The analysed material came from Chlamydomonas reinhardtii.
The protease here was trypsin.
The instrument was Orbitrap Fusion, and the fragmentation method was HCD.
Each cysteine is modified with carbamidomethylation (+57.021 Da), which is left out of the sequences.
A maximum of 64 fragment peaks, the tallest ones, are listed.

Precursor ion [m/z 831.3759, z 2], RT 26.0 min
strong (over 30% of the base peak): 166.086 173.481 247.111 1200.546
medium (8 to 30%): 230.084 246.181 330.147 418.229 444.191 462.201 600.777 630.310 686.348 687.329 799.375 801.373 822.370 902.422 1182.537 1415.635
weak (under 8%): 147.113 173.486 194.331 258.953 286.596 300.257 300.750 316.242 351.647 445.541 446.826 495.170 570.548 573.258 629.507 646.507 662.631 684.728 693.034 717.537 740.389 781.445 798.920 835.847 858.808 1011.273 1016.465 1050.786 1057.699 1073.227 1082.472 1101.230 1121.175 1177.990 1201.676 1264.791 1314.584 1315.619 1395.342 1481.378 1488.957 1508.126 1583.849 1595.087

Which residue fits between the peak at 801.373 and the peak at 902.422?
The interval measures 101.049 and matches threonine (T), residue mass 101.048.

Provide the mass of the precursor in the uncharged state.
In daltons, 1660.737, from (m/z − 1.00728) × 2.

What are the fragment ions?
147.113 is y1, 246.181 is y2, 247.111 is b2, 330.147 is b3-H2O, 418.229 is y4, 444.191 is b4-H2O, 462.201 is b4, 600.777 is y12 2+, 630.310 is y6, 687.329 is y7, 799.375 is prec-CH4SO 2+, 801.373 is y8, 822.370 is prec-H2O 2+, 902.422 is y9, 1016.465 is y10, 1182.537 is y12-H2O, 1200.546 is y12, 1314.584 is y13, 1415.635 is y14

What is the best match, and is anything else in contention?
* VM[+15.9949]TNPSNTNGPN[+0.9840]GDVK 95%

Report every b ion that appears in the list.
b2 and b4.